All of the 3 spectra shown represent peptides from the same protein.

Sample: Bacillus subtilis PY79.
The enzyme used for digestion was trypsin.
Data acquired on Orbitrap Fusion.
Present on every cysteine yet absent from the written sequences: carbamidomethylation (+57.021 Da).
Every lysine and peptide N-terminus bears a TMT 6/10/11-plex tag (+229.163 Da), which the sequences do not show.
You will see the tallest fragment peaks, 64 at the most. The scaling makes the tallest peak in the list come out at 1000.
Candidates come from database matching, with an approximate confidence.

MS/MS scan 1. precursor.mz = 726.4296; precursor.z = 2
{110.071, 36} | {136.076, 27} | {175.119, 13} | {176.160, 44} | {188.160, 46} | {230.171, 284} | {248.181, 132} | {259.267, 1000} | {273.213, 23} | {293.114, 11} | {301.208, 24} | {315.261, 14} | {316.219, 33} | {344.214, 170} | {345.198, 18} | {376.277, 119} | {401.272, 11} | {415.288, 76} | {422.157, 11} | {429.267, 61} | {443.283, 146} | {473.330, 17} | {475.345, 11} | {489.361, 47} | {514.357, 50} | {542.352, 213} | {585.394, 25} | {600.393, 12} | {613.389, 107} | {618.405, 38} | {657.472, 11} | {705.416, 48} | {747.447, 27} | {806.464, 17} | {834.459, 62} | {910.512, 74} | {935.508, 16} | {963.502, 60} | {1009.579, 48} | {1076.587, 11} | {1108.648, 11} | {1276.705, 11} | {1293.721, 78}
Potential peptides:
  NVVYEEIK (prob. 0.99)
Annotated peaks: 376.28: y1+, 489.36: y2+, 618.41: y3+, 747.45: y4+, 910.51: y5+, 1009.58: y6+, 1108.65: y7+, 344.21: b1+, 443.28: b2+, 542.35: b3+, 705.42: b4+, 834.46: b5+, 963.50: b6+, 1076.59: b7+, 600.39: y3-H2O+, 316.22: a1+, 415.29: a2+, 514.36: a3+, 806.46: a5+, 935.51: a6+, 422.16: int(YEE), 136.08: immonium Y, 230.17: intact tag

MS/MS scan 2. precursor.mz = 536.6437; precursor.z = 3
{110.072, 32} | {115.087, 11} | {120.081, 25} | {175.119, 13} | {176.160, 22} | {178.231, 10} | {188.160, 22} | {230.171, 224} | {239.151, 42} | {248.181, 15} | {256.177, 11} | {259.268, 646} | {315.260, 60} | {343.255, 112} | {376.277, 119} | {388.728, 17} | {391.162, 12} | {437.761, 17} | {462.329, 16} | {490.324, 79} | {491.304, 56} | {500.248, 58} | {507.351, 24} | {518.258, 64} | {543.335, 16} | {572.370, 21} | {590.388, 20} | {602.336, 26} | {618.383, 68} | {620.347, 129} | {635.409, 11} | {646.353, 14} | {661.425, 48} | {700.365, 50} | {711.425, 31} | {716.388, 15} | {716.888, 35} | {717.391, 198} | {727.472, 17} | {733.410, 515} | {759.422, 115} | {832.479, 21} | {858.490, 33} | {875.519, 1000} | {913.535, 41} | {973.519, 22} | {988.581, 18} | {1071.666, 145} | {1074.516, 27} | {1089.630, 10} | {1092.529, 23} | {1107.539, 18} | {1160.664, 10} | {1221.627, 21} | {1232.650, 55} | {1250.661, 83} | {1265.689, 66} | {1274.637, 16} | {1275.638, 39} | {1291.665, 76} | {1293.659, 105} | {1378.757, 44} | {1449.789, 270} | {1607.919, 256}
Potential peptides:
  LFQDVREDK (prob. 0.99)
Annotated peaks: 376.28: y1+, 491.30: y2+, 620.35: y3+, 388.73: y4++, 875.52: y5+, 343.26: b1+, 490.32: b2+, 618.38: b3+, 733.41: b4+, 832.48: b5+, 988.58: b6+, 1232.65: b8+, 602.34: y3-H2O+, 759.42: y4-NH3+, 858.49: y5-NH3+, 973.52: y6-NH3+, 716.39: b4-NH3+, 315.26: a1+, 462.33: a2+, 590.39: a3+, 1607.92: parent+, 256.18: int(VR), 391.16: int(FQD), 500.25: int(DVRE), 120.08: immonium F, 230.17: intact tag

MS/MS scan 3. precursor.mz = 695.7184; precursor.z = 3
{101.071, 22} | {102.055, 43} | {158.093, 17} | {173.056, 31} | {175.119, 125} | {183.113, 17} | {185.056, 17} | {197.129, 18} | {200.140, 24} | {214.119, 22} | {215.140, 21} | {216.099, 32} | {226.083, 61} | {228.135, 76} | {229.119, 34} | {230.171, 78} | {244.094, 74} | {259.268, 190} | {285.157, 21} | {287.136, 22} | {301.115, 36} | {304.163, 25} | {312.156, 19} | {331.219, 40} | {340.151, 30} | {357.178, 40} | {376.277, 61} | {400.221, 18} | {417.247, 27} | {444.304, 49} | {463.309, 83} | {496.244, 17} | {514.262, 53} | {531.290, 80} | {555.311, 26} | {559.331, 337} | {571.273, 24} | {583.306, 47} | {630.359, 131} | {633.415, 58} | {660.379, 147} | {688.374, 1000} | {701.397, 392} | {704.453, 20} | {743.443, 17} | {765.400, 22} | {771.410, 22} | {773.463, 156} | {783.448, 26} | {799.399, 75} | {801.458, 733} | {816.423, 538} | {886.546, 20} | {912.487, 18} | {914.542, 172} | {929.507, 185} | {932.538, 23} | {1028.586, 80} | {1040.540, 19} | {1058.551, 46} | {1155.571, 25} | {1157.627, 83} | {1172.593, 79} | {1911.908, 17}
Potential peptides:
  TLDEIINELNAVNLER (prob. 0.99)
Annotated peaks: 175.12: y1+, 304.16: y2+, 417.25: y3+, 531.29: y4+, 630.36: y5+, 701.40: y6+, 331.22: b1+, 444.30: b2+, 559.33: b3+, 688.37: b4+, 801.46: b5+, 914.54: b6+, 1028.59: b7+, 1157.63: b8+, 158.09: y1-NH3+, 287.14: y2-NH3+, 400.22: y3-NH3+, 514.26: y4-NH3+, 1040.54: y9-NH3+, 783.45: b5-H2O+, 660.38: a4+, 773.46: a5+, 886.55: a6+, 200.14: int(IN-CO), 214.12: int(VN), 216.10: int(NE-CO), 226.08: int(NE-H2O), 228.14: int(IN), 229.12: int(LD), 244.09: int(NE), 285.16: int(NAV), 357.18: int(INE), 102.06: immonium E, 230.17: intact tag

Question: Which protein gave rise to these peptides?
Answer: Uncharacterized zinc protease YmxG (ymxG, Q04805).

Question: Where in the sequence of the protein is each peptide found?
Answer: NVVYEEIK (121-128), LFQDVREDK (269-277), TLDEIINELNAVNLER (368-383).

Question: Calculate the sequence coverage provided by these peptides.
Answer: Residue count: 33 covered of 409 total (8%).